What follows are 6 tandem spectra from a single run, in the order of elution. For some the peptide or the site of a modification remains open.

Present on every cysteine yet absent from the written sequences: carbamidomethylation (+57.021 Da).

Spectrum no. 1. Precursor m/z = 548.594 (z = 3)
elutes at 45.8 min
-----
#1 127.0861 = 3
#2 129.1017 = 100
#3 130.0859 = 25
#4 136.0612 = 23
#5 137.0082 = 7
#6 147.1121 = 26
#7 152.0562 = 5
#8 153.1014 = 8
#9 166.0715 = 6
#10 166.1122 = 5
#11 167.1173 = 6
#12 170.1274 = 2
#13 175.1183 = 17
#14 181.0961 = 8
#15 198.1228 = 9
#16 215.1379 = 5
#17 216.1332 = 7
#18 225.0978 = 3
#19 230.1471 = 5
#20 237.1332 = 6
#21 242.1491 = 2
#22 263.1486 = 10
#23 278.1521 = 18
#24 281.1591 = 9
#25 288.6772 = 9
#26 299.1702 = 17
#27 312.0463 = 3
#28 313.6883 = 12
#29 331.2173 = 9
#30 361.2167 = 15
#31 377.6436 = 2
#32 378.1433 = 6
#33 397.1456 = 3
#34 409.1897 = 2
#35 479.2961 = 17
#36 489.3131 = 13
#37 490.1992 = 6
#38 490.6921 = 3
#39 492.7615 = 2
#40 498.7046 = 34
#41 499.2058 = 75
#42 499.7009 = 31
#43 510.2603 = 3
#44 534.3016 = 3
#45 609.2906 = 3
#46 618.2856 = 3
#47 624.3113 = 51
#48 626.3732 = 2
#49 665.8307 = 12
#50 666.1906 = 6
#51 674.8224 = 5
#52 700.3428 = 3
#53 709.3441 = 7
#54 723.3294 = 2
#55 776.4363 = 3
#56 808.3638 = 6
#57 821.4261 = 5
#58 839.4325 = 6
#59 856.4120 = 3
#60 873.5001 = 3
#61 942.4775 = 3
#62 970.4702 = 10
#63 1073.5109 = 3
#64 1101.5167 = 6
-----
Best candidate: KST[+79.9663]PVRSPGGSTMMK 98%
Ions assigned:
m/z 129.1017: y1-H2O
m/z 624.3113: y12^2
m/z 147.1121: y1
m/z 130.0859: y1-NH3
m/z 278.1521: y2
m/z 299.1702: b3-H3PO4
m/z 665.8307: y13-H3PO4^2
m/z 198.1228: b2-H2O
m/z 709.3441: y14-H3PO4^2
m/z 216.1332: b2
m/z 808.3638: y8
m/z 609.2906: b12-H2O^2
m/z 397.1456: b3
m/z 700.3428: b14-H3PO4^2
m/z 618.2856: b12^2
m/z 409.1897: y3

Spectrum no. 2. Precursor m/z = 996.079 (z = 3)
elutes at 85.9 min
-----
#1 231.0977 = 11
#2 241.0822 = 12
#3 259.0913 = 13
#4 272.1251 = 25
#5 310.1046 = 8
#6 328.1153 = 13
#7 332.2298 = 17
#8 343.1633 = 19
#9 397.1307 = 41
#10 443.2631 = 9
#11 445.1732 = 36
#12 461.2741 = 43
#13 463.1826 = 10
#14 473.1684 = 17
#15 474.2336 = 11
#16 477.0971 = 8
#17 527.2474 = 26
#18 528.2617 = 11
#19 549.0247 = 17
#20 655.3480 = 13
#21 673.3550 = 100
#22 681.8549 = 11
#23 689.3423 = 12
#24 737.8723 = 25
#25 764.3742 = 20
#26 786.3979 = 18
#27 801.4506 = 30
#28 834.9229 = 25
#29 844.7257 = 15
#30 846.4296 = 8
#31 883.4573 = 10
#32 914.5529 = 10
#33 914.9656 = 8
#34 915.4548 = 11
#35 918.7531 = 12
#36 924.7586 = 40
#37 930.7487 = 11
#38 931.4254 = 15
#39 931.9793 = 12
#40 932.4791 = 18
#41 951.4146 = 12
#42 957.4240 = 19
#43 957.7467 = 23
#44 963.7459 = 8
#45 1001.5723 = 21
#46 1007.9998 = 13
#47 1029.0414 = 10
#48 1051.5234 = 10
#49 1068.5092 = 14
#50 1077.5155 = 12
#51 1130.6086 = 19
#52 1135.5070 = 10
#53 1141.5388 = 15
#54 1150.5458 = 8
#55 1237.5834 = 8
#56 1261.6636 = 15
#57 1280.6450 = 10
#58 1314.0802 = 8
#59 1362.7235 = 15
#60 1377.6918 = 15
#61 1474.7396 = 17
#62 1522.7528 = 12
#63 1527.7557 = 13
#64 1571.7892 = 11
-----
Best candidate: EES[+79.9663]YES[+79.9663]SGEHESLTMESLKPDEGKK 70% or EES[+79.9663]YESS[+79.9663]GEHESLTMESLKPDEGKK 10% or EESY[+79.9663]ES[+79.9663]SGEHESLTMESLKPDEGKK 10% or other 10%
Ions assigned (first sequence):
m/z 673.3550: y6
m/z 461.2741: y4
m/z 801.4506: y7
m/z 527.2474: PDEGK internal
m/z 1001.5723: y9
m/z 1130.6086: y10
m/z 332.2298: y3
m/z 1362.7235: y12
m/z 1261.6636: y11
m/z 655.3480: y6-H2O
m/z 1007.9998: y18^2
m/z 328.1153: b3-H3PO4
m/z 259.0913: b2
m/z 241.0822: b2-H2O
m/z 231.0977: a2
m/z 681.8549: y12^2
m/z 914.5529: y8
m/z 1051.5234: y19^2
m/z 443.2631: y4-H2O
m/z 1150.5458: y21-H3PO4^2
m/z 914.9656: y16^2
m/z 846.4296: y15^2

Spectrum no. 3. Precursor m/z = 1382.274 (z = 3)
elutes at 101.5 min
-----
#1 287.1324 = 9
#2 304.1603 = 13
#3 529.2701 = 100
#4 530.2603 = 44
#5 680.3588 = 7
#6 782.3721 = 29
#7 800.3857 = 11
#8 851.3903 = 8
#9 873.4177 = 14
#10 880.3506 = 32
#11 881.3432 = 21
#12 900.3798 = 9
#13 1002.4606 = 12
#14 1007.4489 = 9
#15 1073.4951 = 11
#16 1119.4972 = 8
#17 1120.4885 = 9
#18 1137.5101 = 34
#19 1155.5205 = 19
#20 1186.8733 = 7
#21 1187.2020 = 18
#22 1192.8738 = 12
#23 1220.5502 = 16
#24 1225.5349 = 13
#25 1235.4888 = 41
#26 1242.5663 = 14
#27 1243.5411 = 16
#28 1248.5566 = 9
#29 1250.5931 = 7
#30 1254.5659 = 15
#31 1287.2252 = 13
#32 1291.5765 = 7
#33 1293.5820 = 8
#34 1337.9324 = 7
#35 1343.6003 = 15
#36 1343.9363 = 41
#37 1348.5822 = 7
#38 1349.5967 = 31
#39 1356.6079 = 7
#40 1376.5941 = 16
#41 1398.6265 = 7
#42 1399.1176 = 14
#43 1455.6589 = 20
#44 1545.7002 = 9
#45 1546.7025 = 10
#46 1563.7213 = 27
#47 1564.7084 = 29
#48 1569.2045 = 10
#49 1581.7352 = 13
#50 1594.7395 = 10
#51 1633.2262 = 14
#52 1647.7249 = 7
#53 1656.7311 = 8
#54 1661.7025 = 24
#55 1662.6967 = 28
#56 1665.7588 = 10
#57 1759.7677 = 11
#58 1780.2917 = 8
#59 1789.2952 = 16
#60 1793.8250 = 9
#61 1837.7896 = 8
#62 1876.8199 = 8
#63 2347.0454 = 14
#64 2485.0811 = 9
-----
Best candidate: ASQPSPPAHEAGYSTLAQSYTSDHPSELPEEPSS[+79.9663]PQER 85% or ASQPSPPAHEAGYSTLAQSYTSDHPSELPEEPS[+79.9663]SPQER 5%
Ions assigned (first sequence):
m/z 529.2701: y4
m/z 1235.4888: y10
m/z 1137.5101: y10-H3PO4
m/z 880.3506: y7
m/z 1349.5967: prec-H3PO4^3
m/z 782.3721: y7-H3PO4
m/z 1662.6967: y14+i
m/z 1563.7213: y14-H3PO4
m/z 1661.7025: y14
m/z 1455.6589: b28^2
m/z 1376.5941: prec-NH3^3
m/z 2347.0454: b23
m/z 873.4177: b9
m/z 1242.5663: b24^2
m/z 1399.1176: b27^2
m/z 1633.2262: b31^2
m/z 304.1603: y2
m/z 1002.4606: b10
m/z 1073.4951: b11
m/z 1759.7677: b34-H3PO4^2
m/z 1665.7588: b17
m/z 1594.7395: b16
m/z 1793.8250: b18
m/z 287.1324: b3
m/z 1837.7896: y33^2
m/z 1293.5820: b13
m/z 1250.5931: y11-H3PO4
m/z 1348.5822: y11

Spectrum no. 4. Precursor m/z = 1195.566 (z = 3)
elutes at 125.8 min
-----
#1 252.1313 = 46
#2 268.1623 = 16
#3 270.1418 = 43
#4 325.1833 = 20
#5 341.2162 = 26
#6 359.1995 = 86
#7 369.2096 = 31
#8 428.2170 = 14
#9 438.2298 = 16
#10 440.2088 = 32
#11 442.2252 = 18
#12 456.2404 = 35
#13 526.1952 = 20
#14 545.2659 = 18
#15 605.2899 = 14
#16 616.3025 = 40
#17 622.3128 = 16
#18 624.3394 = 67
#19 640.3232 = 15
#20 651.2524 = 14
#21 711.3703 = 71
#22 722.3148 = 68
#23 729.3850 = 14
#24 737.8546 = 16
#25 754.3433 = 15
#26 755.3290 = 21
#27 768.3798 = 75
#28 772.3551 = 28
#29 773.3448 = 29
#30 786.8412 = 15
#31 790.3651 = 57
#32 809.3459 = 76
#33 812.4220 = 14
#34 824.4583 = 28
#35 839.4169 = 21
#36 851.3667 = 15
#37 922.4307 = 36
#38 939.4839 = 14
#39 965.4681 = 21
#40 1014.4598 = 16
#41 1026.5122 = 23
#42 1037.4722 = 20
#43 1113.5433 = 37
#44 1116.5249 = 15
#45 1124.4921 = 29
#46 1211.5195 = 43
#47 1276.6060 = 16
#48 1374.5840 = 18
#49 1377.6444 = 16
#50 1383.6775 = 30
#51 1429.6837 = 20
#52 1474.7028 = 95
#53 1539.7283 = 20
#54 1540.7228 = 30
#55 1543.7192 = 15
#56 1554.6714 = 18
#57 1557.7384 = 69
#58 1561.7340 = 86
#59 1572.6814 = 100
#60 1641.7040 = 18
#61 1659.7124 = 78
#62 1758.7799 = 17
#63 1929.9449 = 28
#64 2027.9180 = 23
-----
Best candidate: SSPGLYNAPVQDSLQPTAVSPTYSSDISPVS[+79.9663]PSR 98%
Ions assigned:
m/z 1572.6814: y14
m/z 1474.7028: y14-H3PO4
m/z 359.1995: y3
m/z 1561.7340: y15-H3PO4
m/z 1659.7124: y15
m/z 809.3459: y7
m/z 711.3703: y7-H3PO4
m/z 1557.7384: b15
m/z 722.3148: y6
m/z 624.3394: y6-H3PO4
m/z 790.3651: b8
m/z 252.1313: PTA-H2O internal
m/z 270.1418: PTA internal
m/z 1211.5195: y11
m/z 616.3025: PGLYNA internal
m/z 1113.5433: y11-H3PO4
m/z 922.4307: y8
m/z 456.2404: PTAVS internal
m/z 440.2088: PVQD internal
m/z 369.2096: PTAV internal
m/z 1540.7228: b15-NH3
m/z 773.3448: b8-NH3
m/z 1124.4921: y10
m/z 824.4583: y8-H3PO4
m/z 772.3551: b8-H2O
m/z 1929.9449: y19-H3PO4
m/z 2027.9180: y19
m/z 1026.5122: y10-H3PO4
m/z 965.4681: y19-H3PO4^2
m/z 1429.6837: b14
m/z 526.1952: y4
m/z 325.1833: PVQ internal
m/z 1539.7283: b15-H2O
m/z 1554.6714: y14-H2O
m/z 1641.7040: y15-H2O
m/z 545.2659: PGLYN internal
m/z 442.2252: b5
m/z 1374.5840: y12
m/z 1758.7799: y16
m/z 1276.6060: y12-H3PO4
m/z 1014.4598: y19^2
m/z 1377.6444: y13-H3PO4
m/z 737.8546: y14-H3PO4^2
m/z 268.1623: PGL internal
m/z 640.3232: PVQDSL internal
m/z 786.8412: y14^2
m/z 939.4839: y9-H3PO4
m/z 605.2899: b6
m/z 651.2524: PTYSSD internal
m/z 428.2170: y4-H3PO4

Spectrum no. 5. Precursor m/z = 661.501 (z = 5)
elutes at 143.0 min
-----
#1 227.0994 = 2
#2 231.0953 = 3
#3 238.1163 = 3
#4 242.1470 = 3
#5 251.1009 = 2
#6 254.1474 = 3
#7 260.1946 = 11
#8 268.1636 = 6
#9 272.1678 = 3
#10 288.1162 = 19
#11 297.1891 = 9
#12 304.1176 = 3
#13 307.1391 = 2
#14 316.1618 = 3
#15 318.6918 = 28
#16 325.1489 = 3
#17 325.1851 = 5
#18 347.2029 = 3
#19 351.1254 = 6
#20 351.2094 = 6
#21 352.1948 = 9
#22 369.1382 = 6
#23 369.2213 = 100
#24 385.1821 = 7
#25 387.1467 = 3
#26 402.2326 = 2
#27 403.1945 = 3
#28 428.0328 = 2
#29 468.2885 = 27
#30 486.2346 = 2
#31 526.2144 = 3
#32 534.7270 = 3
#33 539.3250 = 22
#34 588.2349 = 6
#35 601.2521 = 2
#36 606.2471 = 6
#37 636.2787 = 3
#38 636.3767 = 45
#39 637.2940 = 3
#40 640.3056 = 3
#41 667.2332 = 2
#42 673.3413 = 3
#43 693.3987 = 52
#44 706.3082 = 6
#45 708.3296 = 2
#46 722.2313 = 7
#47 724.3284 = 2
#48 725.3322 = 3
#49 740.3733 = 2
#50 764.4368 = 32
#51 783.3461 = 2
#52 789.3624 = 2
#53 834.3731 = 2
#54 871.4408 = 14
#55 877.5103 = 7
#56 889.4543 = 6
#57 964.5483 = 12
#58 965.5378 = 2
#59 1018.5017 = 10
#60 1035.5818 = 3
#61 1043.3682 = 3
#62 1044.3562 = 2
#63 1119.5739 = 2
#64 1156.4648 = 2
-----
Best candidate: ETSS[+79.9663]PAS[+79.9663]PQNLQSDTPAFSYASLAGPAVPPR 20% or ETSS[+79.9663]PASPQNLQSDT[+79.9663]PAFSYASLAGPAVPPR 15% or ETSS[+79.9663]PASPQNLQSDTPAFS[+79.9663]YASLAGPAVPPR 10% or ETS[+79.9663]SPAS[+79.9663]PQNLQSDTPAFSYASLAGPAVPPR 5% or other 50%
Ions assigned (first sequence):
m/z 369.2213: y3
m/z 693.3987: y7
m/z 636.3767: y6
m/z 764.4368: y8
m/z 318.6918: y6^2
m/z 468.2885: y4
m/z 539.3250: y5
m/z 964.5483: y10
m/z 352.1948: y3-NH3
m/z 877.5103: y9
m/z 722.2313: b7-H3PO4
m/z 268.1636: PAV internal
m/z 351.2094: y3-H2O
m/z 325.1851: GPAV internal
m/z 272.1678: y2
m/z 637.2940: PAFSYA internal
m/z 1035.5818: y11
m/z 347.2029: y7^2
m/z 242.1470: LQ internal
m/z 231.0953: b2
m/z 403.1945: PAFS internal
m/z 316.1618: PAF internal
m/z 387.1467: b4-H3PO4
m/z 251.1009: SY internal

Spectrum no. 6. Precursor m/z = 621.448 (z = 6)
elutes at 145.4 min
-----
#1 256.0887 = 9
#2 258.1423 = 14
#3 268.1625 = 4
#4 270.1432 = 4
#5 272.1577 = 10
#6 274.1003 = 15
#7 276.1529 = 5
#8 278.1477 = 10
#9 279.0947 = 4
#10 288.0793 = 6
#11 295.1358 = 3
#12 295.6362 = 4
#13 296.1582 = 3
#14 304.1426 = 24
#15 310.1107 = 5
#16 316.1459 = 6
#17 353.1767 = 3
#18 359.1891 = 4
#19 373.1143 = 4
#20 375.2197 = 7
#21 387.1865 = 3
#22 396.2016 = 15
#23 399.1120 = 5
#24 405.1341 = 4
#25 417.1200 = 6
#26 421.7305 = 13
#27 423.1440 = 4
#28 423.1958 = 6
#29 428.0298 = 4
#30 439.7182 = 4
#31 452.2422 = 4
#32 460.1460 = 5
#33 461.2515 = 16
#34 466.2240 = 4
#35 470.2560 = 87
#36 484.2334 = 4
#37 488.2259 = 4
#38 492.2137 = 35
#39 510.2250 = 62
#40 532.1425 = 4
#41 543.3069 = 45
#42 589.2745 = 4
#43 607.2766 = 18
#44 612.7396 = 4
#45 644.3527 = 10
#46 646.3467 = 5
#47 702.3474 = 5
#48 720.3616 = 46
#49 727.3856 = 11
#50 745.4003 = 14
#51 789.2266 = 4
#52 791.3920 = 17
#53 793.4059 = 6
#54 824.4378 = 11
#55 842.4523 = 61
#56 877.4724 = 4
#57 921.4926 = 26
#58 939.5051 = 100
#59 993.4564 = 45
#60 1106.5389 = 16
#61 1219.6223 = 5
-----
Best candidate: GHDLSPLASDILTNTS[+79.9663]GSMDEGDDYLPPTTPAVEK 30% or GHDLSPLASDILTNTSGS[+79.9663]MDEGDDYLPPTTPAVEK 25% or GHDLSPLASDILTNT[+79.9663]SGSMDEGDDYLPPTTPAVEK 15% or GHDLSPLASDILT[+79.9663]NTSGSMDEGDDYLPPTTPAVEK 15%
Ions assigned (first sequence):
m/z 939.5051: y9
m/z 470.2560: y9^2
m/z 510.2250: b5
m/z 842.4523: y8
m/z 720.3616: b7
m/z 993.4564: b10
m/z 543.3069: y5
m/z 492.2137: b5-H2O
m/z 921.4926: y9-H2O
m/z 304.1426: b6^2
m/z 607.2766: b6
m/z 791.3920: b8
m/z 1106.5389: b11
m/z 461.2515: y9-H2O^2
m/z 396.2016: b8^2
m/z 274.1003: ASD internal
m/z 745.4003: y7
m/z 258.1423: y2-H2O
m/z 421.7305: y8^2
m/z 824.4378: y8-H2O
m/z 727.3856: y7-H2O
m/z 272.1577: y5^2
m/z 644.3527: y6
m/z 278.1477: PPT-H2O internal
m/z 256.0887: ASD-H2O internal
m/z 375.2197: y3
m/z 288.0793: GDD internal
m/z 417.1200: DEGD internal
m/z 316.1459: DLS internal
m/z 423.1958: b4
m/z 276.1529: y2
m/z 1219.6223: b12
m/z 702.3474: b7-H2O
m/z 310.1107: b3
m/z 439.7182: b9^2
m/z 484.2334: PLASD internal
m/z 488.2259: b10-H2O^2
m/z 268.1625: PAV internal
m/z 279.0947: DY internal
m/z 270.1432: TPA internal
m/z 295.1358: b6-H2O^2
m/z 387.1865: LASD internal
m/z 296.1582: PPT internal

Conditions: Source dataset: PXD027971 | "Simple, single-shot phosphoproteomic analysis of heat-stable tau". Species listed for the study: Macaca mulatta and Rattus norvegicus. The protease here was trypsin. For these measurements the instrument was Q Exactive.